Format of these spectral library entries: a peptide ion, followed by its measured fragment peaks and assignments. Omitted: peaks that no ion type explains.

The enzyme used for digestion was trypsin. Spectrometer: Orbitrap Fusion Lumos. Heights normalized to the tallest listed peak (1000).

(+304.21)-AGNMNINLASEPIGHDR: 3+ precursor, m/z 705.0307
[200.1391, 84] int(NI-CO)
[228.1341, 141] int(NI)
[305.2136, 143] cleaved tag
[342.1766, 90] int(NIN)
[347.6847, 106] y6++
[376.2514, 135] b1
[433.2727, 113] b2
[484.2256, 219] y4
[547.3148, 854] b3
[678.3544, 524] b4
[694.3606, 818] y6
[792.3991, 1000] b5
[823.4054, 95] y7
[905.4804, 172] b6
[910.4370, 607] y8
[981.4717, 589] y9
[1019.5224, 150] b7
[1094.5520, 218] y10
[1208.6012, 285] y11
Confidence in the match: secure

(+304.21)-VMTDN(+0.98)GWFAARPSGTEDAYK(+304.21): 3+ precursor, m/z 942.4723
[305.2131, 297] cleaved tag
[376.2875, 278] a1
[404.2826, 862] b1
[451.3197, 440] y1
[535.3231, 378] b2
[614.3813, 196] y2
[685.4178, 511] y3
[751.3969, 504] b4
[777.8895, 131] b11++
[800.4450, 160] y4
[866.4235, 778] b5
[923.4475, 127] b6
[980.4977, 1000] y15++
[1029.5023, 103] y16-NH3++
[1038.0074, 382] y16++
[1038.5115, 720] y16++ iso1
[1070.9988, 316] b17++
[1109.5200, 98] b7
[1211.5687, 153] y19++
[1212.0660, 344] y19++ iso1
[1271.6451, 326] y9
Confidence in the match: secure

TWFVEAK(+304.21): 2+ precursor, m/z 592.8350
[120.0805, 138] Imm-F
[219.1488, 185] int(FV-CO)
[247.1440, 66] int(FV)
[260.1388, 607] a2
[288.1337, 1000] b2
[305.2139, 75] cleaved tag
[306.1607, 30] int(WF-CO)
[334.1540, 44] int(WF)
[376.1858, 37] int(FVE)
[435.2018, 216] b3
[451.3191, 444] y1
[505.3315, 20] y2-NH3
[506.2763, 23] a4
[522.3560, 568] y2
[534.2736, 18] b4
[633.3874, 120] y3-H2O
[651.3984, 625] y3
[750.4664, 337] y4
[879.5267, 14] y5-H2O
[897.5348, 248] y5
Confidence in the match: secure